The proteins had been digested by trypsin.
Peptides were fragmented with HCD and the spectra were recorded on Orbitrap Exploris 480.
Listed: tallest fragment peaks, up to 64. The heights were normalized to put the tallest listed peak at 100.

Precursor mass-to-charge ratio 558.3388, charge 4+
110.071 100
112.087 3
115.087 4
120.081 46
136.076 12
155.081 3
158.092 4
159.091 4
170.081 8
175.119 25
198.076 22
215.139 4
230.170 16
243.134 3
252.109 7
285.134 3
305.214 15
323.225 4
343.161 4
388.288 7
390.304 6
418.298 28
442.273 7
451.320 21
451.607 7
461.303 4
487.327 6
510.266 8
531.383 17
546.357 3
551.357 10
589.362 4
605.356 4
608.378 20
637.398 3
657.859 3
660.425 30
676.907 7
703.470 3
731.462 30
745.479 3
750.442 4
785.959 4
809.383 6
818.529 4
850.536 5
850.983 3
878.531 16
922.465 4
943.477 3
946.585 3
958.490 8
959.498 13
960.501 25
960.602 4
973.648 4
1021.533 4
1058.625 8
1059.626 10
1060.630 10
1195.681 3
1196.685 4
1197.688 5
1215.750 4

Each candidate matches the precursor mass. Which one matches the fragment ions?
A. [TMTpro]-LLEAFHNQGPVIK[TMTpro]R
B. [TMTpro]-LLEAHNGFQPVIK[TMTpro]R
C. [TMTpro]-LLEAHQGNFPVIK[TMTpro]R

A, that is, [TMTpro]-LLEAFHNQGPVIK[TMTpro]R. The b and y ion matches total 16 for A, 8 for B and 9 for C.

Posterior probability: 0.99
Peak identities: 110.07 (H immonium); 112.09 (R-NH3 immonium); 120.08 (F immonium); 155.08 (int(GP)); 158.09 (y1-NH3); 175.12 (y1); 215.14 (int(LE-CO)); 243.13 (int(LE)); 252.11 (int(HN)); 285.13 (int(FH)); 305.21 (cleaved tag); 390.30 (a1); 418.30 (b1); 451.61 (y9^3); 487.33 (y6^2); 531.38 (b2); 551.36 (y7^2); 608.38 (y8^2); 657.86 (b9^2); 660.43 (b3); 676.91 (y9^2); 703.47 (a4); 731.46 (b4); 750.44 (y10^2); 785.96 (y11^2); 850.54 (a5); 878.53 (b5); 973.65 (y6); 1215.75 (y8)